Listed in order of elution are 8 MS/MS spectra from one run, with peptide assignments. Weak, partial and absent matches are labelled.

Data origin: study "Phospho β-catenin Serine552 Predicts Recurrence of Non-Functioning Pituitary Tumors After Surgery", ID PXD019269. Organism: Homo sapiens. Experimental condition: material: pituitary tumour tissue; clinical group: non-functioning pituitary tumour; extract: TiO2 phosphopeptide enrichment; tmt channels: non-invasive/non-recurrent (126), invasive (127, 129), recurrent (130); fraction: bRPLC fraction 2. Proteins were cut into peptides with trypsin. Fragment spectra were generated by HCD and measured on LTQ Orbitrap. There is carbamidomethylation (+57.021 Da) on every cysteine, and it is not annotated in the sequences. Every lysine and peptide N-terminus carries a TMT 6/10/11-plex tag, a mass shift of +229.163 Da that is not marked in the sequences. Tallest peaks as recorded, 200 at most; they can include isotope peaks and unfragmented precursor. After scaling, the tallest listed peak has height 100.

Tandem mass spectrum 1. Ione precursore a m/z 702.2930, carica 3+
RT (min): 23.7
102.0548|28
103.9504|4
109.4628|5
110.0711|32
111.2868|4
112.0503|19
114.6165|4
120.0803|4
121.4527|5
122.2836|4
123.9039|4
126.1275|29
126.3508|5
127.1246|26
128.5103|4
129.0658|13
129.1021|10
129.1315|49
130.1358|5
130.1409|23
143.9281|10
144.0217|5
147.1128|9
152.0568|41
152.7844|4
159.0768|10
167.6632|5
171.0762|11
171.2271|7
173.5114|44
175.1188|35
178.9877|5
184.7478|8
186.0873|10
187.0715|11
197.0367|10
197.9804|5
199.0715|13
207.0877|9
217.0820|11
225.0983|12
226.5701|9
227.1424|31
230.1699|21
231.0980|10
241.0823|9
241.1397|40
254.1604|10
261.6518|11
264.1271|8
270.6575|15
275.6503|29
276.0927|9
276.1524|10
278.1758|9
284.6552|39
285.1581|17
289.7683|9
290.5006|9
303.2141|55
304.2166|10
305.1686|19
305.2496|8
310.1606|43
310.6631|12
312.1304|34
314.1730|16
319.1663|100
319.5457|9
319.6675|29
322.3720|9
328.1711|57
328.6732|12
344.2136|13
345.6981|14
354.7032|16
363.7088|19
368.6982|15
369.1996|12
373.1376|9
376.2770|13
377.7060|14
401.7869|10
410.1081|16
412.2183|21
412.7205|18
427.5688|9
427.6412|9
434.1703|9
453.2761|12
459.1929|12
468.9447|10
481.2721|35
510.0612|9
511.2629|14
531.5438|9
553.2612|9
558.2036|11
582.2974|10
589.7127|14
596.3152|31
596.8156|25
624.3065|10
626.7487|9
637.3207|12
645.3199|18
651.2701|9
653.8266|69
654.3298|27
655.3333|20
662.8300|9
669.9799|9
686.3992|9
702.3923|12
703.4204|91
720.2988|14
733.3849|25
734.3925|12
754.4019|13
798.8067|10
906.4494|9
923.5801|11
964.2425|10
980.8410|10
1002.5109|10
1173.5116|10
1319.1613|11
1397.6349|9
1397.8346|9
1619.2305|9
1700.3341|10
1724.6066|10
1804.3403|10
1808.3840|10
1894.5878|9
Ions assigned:
102.0548: imm E
110.0711: imm H
120.0803: imm F
126.1275: reporter
127.1246: reporter
129.1315: reporter
130.1358: reporter
130.1409: reporter
230.1699: tag ion
241.1397: b3(2+)
275.6503: b4-H2O(2+)
276.1524: b4-H2O(2+) isotope
284.6552: b4(2+)
285.1581: b4(2+) isotope
312.1304: y3-H3PO4
319.1663: b5-H2O(2+)
319.6675: b5-H2O(2+) isotope
328.1711: b5(2+)
328.6732: b5(2+) isotope
344.2136: b2
368.6982: b6-H2O(2+)
369.1996: b6-H2O(2+) isotope
377.7060: b6(2+)
410.1081: y3
412.2183: b7-H2O(2+)
412.7205: b7-H2O(2+) isotope
453.2761: a3
481.2721: b3
637.3207: b5-H2O
720.2988: y7-H3PO4
754.4019: b6
Top hit: GGHSSVSTESESSSFHS(+79.97)S
Reliability: 0.55
Not ruled out: GGHSSVS(+79.97)TESESSSFHSS (0.15); GGHSSVSTESES(+79.97)SSFHSS (0.10); something else (0.20)
The fragments leave the site open.

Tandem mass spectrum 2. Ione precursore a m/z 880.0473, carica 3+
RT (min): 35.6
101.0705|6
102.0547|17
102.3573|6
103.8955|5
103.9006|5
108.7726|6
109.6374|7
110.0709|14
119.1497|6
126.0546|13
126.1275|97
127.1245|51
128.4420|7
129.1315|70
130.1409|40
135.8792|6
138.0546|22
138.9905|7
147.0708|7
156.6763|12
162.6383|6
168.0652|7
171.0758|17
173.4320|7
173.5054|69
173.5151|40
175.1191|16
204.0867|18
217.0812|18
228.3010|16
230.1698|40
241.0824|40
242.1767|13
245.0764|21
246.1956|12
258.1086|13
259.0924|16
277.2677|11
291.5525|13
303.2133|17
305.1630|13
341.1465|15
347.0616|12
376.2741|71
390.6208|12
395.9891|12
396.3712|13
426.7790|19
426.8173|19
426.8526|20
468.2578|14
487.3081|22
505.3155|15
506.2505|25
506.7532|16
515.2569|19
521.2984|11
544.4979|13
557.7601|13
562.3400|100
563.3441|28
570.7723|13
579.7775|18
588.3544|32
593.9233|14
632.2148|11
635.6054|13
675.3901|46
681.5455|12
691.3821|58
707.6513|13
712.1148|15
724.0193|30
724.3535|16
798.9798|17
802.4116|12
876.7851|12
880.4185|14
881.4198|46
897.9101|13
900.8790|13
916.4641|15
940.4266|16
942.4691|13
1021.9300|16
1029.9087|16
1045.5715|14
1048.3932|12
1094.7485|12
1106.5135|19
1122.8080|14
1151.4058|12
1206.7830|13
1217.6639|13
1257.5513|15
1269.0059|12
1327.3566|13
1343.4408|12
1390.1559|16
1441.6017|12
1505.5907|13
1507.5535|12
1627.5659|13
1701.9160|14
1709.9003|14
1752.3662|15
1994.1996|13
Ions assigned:
101.0705: imm Q
102.0547: imm E
126.1275: reporter
127.1245: reporter
129.1315: reporter
130.1409: reporter
230.1698: tag ion
376.2741: y1
487.3081: b3
505.3155: y2
562.3400: y3
563.3441: y3 isotope
588.3544: b4
675.3901: b5
691.3821: y4
802.4116: y5-NH3
916.4641: y6-H2O
1106.5135: y8
Top hit: TGVTSTS(+79.97)DSEEEGDDQEGEK
Reliability: 0.50
Not ruled out: TGVTST(+79.97)SDSEEEGDDQEGEK (0.25); TGVTSTSDS(+79.97)EEEGDDQEGEK (0.15); something else (0.10)
The fragments leave the site open.
From protein: PC4 and SFRS1-interacting protein (PSIP1, O75475) | Organism: Homo sapiens

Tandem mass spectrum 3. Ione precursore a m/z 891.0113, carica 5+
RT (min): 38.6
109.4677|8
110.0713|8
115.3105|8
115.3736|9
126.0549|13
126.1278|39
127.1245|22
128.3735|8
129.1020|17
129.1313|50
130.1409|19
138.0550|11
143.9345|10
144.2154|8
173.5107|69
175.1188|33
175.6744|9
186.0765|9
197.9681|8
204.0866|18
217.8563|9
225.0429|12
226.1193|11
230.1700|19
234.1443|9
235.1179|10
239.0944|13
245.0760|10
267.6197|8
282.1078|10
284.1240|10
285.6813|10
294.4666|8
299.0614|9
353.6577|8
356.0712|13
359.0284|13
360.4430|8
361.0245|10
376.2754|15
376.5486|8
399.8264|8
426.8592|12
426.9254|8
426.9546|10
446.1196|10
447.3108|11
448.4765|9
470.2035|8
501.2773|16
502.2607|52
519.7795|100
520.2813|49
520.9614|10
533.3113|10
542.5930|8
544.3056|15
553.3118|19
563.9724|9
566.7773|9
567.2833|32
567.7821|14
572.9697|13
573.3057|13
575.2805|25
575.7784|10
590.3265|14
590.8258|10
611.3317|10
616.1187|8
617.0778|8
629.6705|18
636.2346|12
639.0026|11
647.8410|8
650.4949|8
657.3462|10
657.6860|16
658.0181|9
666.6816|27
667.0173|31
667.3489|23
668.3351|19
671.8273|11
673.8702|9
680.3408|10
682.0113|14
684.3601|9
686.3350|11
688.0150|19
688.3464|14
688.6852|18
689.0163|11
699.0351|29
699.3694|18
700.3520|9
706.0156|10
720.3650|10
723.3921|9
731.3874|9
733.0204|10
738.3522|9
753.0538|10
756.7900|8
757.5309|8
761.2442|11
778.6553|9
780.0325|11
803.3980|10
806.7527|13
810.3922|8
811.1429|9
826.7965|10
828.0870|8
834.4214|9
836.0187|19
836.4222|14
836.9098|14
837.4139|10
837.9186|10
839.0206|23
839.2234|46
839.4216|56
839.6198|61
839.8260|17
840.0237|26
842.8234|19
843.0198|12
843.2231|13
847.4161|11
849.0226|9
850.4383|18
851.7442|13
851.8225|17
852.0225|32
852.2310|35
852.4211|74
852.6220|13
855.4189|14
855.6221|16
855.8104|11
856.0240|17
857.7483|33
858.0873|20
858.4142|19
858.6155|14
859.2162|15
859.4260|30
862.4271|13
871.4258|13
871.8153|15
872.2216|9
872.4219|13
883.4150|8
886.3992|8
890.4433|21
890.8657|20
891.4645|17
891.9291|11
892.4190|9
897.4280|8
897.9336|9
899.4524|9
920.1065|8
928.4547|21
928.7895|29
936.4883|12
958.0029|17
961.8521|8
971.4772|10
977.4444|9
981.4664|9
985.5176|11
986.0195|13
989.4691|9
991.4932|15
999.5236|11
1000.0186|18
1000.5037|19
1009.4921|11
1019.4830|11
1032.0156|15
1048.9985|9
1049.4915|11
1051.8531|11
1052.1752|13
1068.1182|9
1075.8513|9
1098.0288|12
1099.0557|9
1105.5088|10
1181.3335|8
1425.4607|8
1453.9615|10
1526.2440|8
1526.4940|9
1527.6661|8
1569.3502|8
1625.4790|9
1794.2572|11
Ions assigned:
126.1278: reporter
127.1245: reporter
129.1313: reporter
130.1409: reporter
175.1188: y1
230.1700: tag ion
284.1240: DPA internal
285.6813: b3(2+)
502.2607: y4
519.7795: b7(2+)
520.2813: b7(2+) isotope
572.9697: b13(3+)
573.3057: b13(3+) isotope
639.0026: b15(3+)
668.3351: y6-H3PO4
688.0150: b16(3+)
688.3464: b16(3+) isotope
688.6852: b16(3+) 2nd isotope
689.0163: b16(3+) 3rd isotope
720.3650: b17(3+)
828.0870: b20(3+)
850.4383: b13-NH3(2+)
852.4211: y8-H3PO4
958.0029: b15(2+)
Top hit: SPRPQQDPARPQEPTM(+15.99)PPPETPSEGRQPS(+79.97)PSPS(+79.97)PTER
Reliability: 0.45
Not ruled out: SPRPQQDPARPQEPTM(+15.99)PPPETPSEGRQPS(+79.97)PS(+79.97)PSPTER (0.20); SPRPQQDPARPQEPTM(+15.99)PPPET(+79.97)PSEGRQPSPSPS(+79.97)PTER (0.10); something else (0.25)
The fragments leave the site open.

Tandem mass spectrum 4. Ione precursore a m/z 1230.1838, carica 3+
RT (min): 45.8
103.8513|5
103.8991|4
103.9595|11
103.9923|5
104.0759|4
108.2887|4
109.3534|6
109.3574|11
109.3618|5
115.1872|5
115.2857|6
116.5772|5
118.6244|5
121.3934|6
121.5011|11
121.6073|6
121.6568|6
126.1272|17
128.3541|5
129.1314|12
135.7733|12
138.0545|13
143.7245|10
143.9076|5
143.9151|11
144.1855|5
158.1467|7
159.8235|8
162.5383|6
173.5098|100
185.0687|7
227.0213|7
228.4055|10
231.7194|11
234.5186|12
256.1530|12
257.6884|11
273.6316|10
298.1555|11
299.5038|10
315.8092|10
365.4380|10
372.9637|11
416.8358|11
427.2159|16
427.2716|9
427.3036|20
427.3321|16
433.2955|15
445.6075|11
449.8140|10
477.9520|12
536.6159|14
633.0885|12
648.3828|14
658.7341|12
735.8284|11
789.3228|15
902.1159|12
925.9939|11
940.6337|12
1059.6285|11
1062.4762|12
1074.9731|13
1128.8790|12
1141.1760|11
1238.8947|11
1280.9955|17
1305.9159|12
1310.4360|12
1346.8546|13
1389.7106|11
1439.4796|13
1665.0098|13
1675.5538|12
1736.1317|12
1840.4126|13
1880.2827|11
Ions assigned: none
Top hit: no confident match

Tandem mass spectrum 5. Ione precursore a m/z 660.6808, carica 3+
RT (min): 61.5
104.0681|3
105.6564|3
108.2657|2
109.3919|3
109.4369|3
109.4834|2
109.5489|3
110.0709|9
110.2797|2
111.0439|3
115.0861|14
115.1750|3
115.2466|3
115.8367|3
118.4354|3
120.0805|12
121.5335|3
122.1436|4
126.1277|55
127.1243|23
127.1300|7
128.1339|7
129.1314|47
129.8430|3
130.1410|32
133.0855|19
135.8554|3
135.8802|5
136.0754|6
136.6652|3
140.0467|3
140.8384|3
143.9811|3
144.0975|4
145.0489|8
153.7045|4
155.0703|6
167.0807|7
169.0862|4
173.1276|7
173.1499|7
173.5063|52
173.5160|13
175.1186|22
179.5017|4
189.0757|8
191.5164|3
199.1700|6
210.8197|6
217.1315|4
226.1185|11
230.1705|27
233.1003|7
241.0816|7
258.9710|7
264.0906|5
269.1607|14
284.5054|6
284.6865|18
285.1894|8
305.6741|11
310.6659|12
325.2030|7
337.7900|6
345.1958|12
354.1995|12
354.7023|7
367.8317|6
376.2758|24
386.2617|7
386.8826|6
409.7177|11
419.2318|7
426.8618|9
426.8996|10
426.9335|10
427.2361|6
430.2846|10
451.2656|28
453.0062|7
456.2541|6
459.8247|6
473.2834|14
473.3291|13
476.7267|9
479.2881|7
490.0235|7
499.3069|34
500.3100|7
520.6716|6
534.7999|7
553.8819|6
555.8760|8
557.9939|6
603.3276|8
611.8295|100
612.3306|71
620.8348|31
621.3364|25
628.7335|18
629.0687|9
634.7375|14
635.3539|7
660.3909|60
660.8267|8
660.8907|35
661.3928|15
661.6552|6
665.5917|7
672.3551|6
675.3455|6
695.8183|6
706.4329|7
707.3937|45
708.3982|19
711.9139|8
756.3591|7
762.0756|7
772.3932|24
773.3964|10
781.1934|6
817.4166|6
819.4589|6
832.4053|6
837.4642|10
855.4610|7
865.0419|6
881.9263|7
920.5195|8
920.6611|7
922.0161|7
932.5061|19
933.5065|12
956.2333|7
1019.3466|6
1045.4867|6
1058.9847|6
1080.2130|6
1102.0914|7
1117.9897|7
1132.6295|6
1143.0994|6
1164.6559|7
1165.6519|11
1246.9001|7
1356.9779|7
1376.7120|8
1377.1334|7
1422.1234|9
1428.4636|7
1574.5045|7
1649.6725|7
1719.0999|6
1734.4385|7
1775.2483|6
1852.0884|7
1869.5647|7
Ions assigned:
110.0709: imm H
126.1277: reporter
127.1243: reporter
127.1300: reporter
128.1339: reporter
129.1314: reporter
130.1410: reporter
175.1186: y1
230.1705: tag ion
305.6741: y6(2+)
354.1995: y7(2+)
354.7023: y7(2+) isotope
409.7177: y8-NH3(2+)
430.2846: b2
456.2541: y5-NH3
473.2834: y5
499.3069: b3-H3PO4
500.3100: b3-H3PO4 isotope
707.3937: y7
708.3982: y7 isotope
837.4642: b7-H3PO4
932.5061: y9
933.5065: y9 isotope
Top hit: SIS(+79.97)PPSGLPQPHGGALR
Reliability: 0.90
Not ruled out: SISPPS(+79.97)GLPQPHGGALR (0.05)
The fragments leave the site open.
Bonds covered: 6 of 16 | From protein: Whirlin (WHRN, Q9P202) | Organism: Homo sapiens

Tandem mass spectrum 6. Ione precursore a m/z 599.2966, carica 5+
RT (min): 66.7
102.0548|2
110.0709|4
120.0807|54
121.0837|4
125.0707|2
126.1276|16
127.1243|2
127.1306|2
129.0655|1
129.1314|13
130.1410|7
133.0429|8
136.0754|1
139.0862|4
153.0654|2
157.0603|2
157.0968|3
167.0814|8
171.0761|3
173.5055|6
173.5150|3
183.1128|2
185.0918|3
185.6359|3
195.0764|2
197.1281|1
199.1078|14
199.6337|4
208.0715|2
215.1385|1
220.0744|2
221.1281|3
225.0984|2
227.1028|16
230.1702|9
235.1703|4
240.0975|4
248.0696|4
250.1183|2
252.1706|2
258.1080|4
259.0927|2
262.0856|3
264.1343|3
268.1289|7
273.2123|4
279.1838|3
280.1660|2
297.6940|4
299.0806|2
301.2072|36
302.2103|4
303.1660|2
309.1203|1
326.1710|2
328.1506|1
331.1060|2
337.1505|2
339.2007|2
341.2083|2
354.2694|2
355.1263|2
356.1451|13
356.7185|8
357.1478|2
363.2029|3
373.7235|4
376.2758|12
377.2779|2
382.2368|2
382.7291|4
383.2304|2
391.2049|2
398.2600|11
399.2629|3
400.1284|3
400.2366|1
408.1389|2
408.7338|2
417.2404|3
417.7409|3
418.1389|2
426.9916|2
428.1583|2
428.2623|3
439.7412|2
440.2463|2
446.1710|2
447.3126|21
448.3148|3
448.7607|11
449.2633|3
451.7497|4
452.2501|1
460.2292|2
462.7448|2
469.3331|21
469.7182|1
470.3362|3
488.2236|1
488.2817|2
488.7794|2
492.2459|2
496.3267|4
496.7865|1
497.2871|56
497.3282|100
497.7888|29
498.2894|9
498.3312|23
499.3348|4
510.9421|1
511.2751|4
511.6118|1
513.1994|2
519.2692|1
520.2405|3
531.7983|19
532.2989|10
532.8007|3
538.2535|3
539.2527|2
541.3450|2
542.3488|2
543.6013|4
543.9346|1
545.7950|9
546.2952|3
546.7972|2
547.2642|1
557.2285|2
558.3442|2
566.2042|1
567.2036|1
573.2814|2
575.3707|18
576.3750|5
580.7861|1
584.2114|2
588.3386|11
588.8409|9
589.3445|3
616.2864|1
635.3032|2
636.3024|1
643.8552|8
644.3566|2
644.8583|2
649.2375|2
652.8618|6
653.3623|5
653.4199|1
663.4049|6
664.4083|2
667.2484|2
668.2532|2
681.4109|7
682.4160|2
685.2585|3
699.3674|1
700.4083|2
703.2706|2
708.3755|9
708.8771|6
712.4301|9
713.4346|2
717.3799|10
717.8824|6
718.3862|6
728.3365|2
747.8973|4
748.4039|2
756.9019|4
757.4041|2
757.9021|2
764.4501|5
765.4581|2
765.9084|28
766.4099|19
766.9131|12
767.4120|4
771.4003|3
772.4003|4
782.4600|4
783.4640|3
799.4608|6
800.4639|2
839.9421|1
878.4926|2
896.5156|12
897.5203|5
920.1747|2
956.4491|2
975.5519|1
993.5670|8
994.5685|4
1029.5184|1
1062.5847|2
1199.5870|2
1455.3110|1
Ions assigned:
102.0548: imm E
110.0709: imm H
120.0807: imm F
121.0837: imm F isotope
126.1276: reporter
127.1243: reporter
127.1306: reporter
129.1314: reporter
130.1410: reporter
133.0429: imm C(cam)
157.0968: PS-CO internal
167.0814: PS-H2O internal
185.0918: PS internal
197.1281: PV internal
199.1078: PE-CO internal
220.0744: CS-CO internal
225.0984: SH internal
227.1028: PE internal
230.1702: tag ion
248.0696: CS internal
259.0927: EE internal
262.0856: TC internal
273.2123: a1
301.2072: b1
302.2103: b1 isotope
356.1451: PEE internal
356.7185: y4(2+)
357.1478: PEE internal isotope
376.2758: y1
377.2779: y1 isotope
398.2600: b2
399.2629: b2 isotope
400.2366: y5(2+)
446.1710: PSTC internal
447.3126: y2
448.3148: y2 isotope
448.7607: y6(2+)
449.2633: y6(2+) isotope
469.3331: a3
470.3362: a3 isotope
488.2817: y7-H2O(2+)
488.7794: y7-H2O(2+) isotope
497.2871: y7(2+)
497.3282: b3
497.7888: y7(2+) isotope
498.2894: y7(2+) 2nd isotope
498.3312: b3 isotope
499.3348: b3 2nd isotope
531.7983: y8-H3PO4(2+)
532.2989: y8-H3PO4(2+) isotope
532.8007: y8-H3PO4(2+) 2nd isotope
539.2527: y22(5+)
543.6013: y12(3+)
543.9346: y12(3+) isotope
547.2642: PPSHQ internal
558.3442: y3-NH3
575.3707: y3
576.3750: y3 isotope
580.7861: y8(2+)
588.3386: y9-H3PO4(2+)
588.8409: y9-H3PO4(2+) isotope
589.3445: y9-H3PO4(2+) 2nd isotope
652.8618: y10-H3PO4(2+)
653.3623: y10-H3PO4(2+) isotope
653.4199: a5
663.4049: b5-H2O
664.4083: b5-H2O isotope
681.4109: b5
682.4160: b5 isotope
712.4301: y4
713.4346: y4 isotope
717.3799: y11-H3PO4(2+)
717.8824: y11-H3PO4(2+) isotope
718.3862: y11-H3PO4(2+) 2nd isotope
764.4501: b6-H2O
765.4581: b6-H2O isotope
765.9084: y12-H3PO4(2+)
766.4099: y12-H3PO4(2+) isotope
766.9131: y12-H3PO4(2+) 2nd isotope
767.4120: y12-H3PO4(2+) 3rd isotope
782.4600: b6
783.4640: b6 isotope
799.4608: y5
800.4639: y5 isotope
896.5156: y6
897.5203: y6 isotope
975.5519: y7-H2O
993.5670: y7
994.5685: y7 isotope
1029.5184: b8
1062.5847: y8-H3PO4
1199.5870: b10-H2O
Top hit: APVPSTCSSTFPEELS(+79.97)PPSHQAK
Reliability: 0.99
Bonds covered: 15 of 22 | From protein: Nuclear mitotic apparatus protein 1 (NUMA1, Q14980) | Organism: Homo sapiens

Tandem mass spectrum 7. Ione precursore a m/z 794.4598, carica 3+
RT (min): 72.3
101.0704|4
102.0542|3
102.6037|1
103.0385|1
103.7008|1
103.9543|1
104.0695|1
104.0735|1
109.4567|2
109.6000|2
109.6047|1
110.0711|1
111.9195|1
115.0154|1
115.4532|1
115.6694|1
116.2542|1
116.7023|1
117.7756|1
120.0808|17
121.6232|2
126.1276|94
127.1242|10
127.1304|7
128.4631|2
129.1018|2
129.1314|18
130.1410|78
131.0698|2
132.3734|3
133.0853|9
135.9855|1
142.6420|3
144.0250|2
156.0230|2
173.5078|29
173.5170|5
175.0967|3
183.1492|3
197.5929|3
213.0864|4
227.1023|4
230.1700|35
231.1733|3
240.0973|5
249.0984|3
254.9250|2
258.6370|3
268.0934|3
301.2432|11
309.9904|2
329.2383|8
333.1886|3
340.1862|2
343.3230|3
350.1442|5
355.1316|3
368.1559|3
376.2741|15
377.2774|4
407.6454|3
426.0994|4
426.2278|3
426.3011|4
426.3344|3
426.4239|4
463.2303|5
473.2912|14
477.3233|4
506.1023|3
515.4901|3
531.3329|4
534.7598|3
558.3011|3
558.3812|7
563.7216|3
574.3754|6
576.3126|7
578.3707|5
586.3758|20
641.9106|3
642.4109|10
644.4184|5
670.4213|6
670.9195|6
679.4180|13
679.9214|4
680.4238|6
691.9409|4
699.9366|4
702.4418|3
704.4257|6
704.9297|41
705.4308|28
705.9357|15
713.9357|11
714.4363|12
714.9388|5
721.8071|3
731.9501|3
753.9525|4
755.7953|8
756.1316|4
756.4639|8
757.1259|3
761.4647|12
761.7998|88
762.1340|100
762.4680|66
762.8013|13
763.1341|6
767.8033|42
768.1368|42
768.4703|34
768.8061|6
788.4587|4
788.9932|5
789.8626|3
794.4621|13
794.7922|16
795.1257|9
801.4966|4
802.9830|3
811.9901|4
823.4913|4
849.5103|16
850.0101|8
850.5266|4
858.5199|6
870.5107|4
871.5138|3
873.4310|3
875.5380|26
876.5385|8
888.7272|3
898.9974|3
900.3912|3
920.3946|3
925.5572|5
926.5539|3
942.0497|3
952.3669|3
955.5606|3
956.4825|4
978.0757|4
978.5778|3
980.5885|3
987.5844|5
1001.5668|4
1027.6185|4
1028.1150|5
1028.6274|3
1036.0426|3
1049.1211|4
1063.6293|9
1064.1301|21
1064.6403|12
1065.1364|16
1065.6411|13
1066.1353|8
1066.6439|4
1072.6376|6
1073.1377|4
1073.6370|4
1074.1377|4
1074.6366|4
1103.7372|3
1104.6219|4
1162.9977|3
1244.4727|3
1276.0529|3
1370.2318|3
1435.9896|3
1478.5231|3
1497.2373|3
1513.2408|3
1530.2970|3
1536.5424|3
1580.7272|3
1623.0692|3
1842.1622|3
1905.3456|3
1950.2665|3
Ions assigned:
102.0542: imm E
126.1276: reporter
127.1242: reporter
127.1304: reporter
129.1314: reporter
130.1410: reporter
230.1700: tag ion
231.1733: tag ion isotope
301.2432: a1
329.2383: b1
340.1862: PLE internal
376.2741: y1
377.2774: y1 isotope
473.2912: b3
477.3233: y2
558.3812: a4
578.3707: y3
586.3758: b4
641.9106: b8(2+)
670.4213: b9(2+)
670.9195: b9(2+) isotope
679.4180: y4
680.4238: y4 isotope
704.9297: b10-H3PO4(2+)
705.4308: b10-H3PO4(2+) isotope
705.9357: b10-H3PO4(2+) 2nd isotope
761.4647: y5-NH3
761.7998: prec-H3PO4(3+)
762.1340: prec-H3PO4(3+) isotope
762.4680: prec-H3PO4(3+) 2nd isotope
762.8013: prec-H3PO4(3+) 3rd isotope
788.4587: prec-H2O(3+)
794.4621: prec(3+)
794.7922: prec(3+) isotope
795.1257: prec(3+) 2nd isotope
849.5103: y12-H3PO4(2+)
850.0101: y12-H3PO4(2+) isotope
858.5199: y6-NH3
875.5380: y6
876.5385: y6 isotope
925.5572: b7
926.5539: b7 isotope
978.0757: y15-H3PO4(2+)
978.5778: y15-H3PO4(2+) isotope
Top hit: VGSLPLEKGS(+79.97)PVTTTK
Reliability: 0.99
Bonds covered: 11 of 15 | From protein: G protein-regulated inducer of neurite outgrowth 1 (GPRIN1, Q7Z2K8) | Organism: Homo sapiens

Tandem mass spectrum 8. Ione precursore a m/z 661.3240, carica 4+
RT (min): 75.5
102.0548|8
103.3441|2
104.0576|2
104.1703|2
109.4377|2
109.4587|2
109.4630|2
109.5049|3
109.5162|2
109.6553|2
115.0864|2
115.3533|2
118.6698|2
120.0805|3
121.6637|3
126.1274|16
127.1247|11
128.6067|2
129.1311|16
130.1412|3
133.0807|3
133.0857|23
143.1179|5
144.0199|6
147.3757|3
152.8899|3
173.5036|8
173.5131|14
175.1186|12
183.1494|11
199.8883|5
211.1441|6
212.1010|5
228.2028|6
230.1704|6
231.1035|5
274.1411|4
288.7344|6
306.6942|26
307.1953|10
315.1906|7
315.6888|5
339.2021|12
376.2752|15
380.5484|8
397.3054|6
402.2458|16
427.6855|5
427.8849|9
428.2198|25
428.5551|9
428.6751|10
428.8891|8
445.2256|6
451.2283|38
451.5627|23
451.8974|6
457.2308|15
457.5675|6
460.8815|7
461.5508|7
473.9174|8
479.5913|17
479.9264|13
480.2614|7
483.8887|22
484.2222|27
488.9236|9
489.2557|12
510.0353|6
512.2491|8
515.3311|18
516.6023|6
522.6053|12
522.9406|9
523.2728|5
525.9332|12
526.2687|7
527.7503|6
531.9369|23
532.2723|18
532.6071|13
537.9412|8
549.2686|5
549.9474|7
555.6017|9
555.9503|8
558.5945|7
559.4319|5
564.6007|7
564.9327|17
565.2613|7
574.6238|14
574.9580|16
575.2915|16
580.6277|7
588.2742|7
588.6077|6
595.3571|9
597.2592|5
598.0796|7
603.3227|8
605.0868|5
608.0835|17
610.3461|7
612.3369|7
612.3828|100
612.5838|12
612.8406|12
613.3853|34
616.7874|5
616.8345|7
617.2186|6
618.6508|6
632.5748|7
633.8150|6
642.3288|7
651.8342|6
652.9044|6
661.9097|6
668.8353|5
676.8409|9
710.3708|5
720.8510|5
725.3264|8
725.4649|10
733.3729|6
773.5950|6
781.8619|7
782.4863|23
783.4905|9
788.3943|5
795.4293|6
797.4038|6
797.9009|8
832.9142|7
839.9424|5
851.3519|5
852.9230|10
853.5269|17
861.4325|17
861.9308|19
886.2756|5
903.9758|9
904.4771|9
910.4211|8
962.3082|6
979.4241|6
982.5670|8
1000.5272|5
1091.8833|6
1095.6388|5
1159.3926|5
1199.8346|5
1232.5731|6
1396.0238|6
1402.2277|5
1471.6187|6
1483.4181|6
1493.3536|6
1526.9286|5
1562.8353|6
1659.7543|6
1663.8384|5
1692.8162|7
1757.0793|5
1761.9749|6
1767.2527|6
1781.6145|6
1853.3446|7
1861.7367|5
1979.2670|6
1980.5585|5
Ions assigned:
102.0548: imm E
126.1274: reporter
127.1247: reporter
129.1311: reporter
130.1412: reporter
175.1186: y1
230.1704: tag ion
306.6942: y5(2+)
307.1953: y5(2+) isotope
315.1906: b3(2+)
315.6888: b3(2+) isotope
339.2021: PLQ internal
402.2458: y3
515.3311: y4
595.3571: y5-NH3
597.2592: b12(3+)
612.3369: b3-NH3
612.3828: y5
613.3853: y5 isotope
725.3264: b10-H3PO4(2+)
725.4649: y6
781.8619: b11-H3PO4(2+)
782.4863: y7
783.4905: y7 isotope
853.5269: y8
910.4211: b14-H3PO4(2+)
982.5670: y9
1095.6388: y10
Top hit: GWRPS(+79.97)S(+79.97)REDSLEAGLPLQVR
Reliability: 0.40
Not ruled out: GWRPSS(+79.97)REDS(+79.97)LEAGLPLQVR (0.30); GWRPS(+79.97)SREDS(+79.97)LEAGLPLQVR (0.25)
The fragments leave the site open.
From protein: Chromogranin-A (CHGA, P10645) | Organism: Homo sapiens